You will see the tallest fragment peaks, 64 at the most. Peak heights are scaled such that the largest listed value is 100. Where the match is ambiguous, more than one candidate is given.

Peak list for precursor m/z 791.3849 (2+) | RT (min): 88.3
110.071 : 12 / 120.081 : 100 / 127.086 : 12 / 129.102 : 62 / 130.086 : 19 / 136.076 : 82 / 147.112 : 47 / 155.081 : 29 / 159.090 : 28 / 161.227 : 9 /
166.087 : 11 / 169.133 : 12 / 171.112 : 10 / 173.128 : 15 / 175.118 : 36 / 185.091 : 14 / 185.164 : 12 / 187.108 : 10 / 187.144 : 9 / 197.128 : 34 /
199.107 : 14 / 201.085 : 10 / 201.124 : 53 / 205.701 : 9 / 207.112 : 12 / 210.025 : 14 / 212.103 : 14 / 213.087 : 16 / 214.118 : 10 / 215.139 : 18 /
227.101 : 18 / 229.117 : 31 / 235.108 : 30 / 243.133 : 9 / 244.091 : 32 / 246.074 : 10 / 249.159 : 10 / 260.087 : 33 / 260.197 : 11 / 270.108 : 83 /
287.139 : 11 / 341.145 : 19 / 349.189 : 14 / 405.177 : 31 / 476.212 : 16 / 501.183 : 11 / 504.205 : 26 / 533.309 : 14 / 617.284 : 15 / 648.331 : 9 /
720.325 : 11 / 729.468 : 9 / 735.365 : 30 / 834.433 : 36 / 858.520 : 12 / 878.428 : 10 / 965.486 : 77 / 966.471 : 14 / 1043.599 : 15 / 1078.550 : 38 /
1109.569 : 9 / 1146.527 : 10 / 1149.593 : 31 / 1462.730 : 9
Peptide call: GPDYAIMVSDALMAK (confidence 99%)
Modifications: none
Formula: C69H112N16O22S2
Calculated monoisotopic mass: 1580.7579 Da
Precursor error: -1.6 ppm
Intensity explained: 53%
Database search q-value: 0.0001
Residues whose order the peaks leave open: G1-P2, A11-L12, M13-A14
Peak labels:
- 147.112: y1
- 349.189: y3
- 533.309: y5
- 648.331: y6
- 735.365: y7
- 834.433: y8
- 965.486: y9
- 1078.550: y10
- 1149.593: y11
- 155.081: b2
- 270.108: b3
- 504.205: b5
- 617.284: b6
- 129.102: y1-H2O
- 130.086: y1-NH3
- 201.124: y2-NH3
- 127.086: a2
- 476.212: a5
- 185.091: int. PD-CO
- 187.108: int. VS
- 207.112: int. YA-CO
- 213.087: int. PD
- 235.108: int. YA
- 136.076: immonium Y

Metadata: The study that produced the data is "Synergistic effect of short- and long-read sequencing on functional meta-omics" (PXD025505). Sample details: organism: human gut metagenome; material: feces; clinical group: healthy; extract: protein fraction from sequential DNA/RNA/protein extraction, in-gel tryptic digest. Protease: trypsin. Spectra from Q Exactive HF.